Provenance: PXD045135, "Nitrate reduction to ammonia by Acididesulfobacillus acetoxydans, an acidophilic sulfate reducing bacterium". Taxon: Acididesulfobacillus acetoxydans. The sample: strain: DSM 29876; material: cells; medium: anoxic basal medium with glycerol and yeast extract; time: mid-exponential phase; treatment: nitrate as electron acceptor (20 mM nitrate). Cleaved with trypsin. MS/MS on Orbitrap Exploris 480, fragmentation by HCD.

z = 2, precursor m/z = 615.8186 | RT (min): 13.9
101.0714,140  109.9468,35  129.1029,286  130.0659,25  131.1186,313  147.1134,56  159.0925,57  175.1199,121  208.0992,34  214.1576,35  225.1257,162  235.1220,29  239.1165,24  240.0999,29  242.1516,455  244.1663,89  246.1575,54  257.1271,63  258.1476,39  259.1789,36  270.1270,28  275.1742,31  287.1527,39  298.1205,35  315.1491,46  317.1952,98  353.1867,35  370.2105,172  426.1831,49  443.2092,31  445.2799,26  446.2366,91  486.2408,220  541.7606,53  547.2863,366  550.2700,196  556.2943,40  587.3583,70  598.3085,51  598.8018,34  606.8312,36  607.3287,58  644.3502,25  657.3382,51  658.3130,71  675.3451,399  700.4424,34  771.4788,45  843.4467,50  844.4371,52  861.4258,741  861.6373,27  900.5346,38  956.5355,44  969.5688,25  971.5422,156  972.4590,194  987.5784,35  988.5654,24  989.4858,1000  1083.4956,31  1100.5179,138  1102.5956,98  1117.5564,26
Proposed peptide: LQQWQTEAAR
Conf.: 0.99
Calculated mass: 1229.6153 Da
Mass error: +6.0 ppm
Explained intensity: 70%
Backbone bonds with an ion: 8 of 9
From protein: AAA ATPase central domain protein (DEACI_2569, A0A8S0W3Q4)
Species: Acididesulfobacillus acetoxydans
Order not fixed by the main ion series: L1-Q2
Peak labels: 175.1199 = y1 +R | 246.1575 = y2 +A | 317.1952 = y3 +A | 446.2366 = y4 +E | 547.2863 = y5 +T | 675.3451 = y6 +Q | 861.4258 = y7 +W | 989.4858 = y8 +Q | 242.1516 = b2 +LQ | 370.2105 = b3 +Q | 556.2943 = b4 +W | 657.3382 = y6-18 | 658.3130 = y6-17 | 972.4590 = y8-17 | 486.2408 = y8-18^2+ | 1100.5179 = y9-17 | 550.2700 = y9-18^2+ | 225.1257 = b2-17 | 353.1867 = b3-17 | 214.1576 = a2 | 257.1271 = internal-QQ | 287.1527 = internal-QW-28 | 315.1491 = internal-QW | 443.2092 = internal-QQW | 101.0714 = imm. Q | 159.0925 = imm. W
Likely also present: KMAEAIAAGIQK/2 at m/z 615.85, with 147.1134 = y1 | 275.1742 = y2 | 445.2799 = y4 | 587.3583 = y6 | 644.3502 = b6 | 700.4424 = y7 | 771.4788 = y8 | 843.4467 = b9 | 956.5355 = b10 | 1102.5956 = y11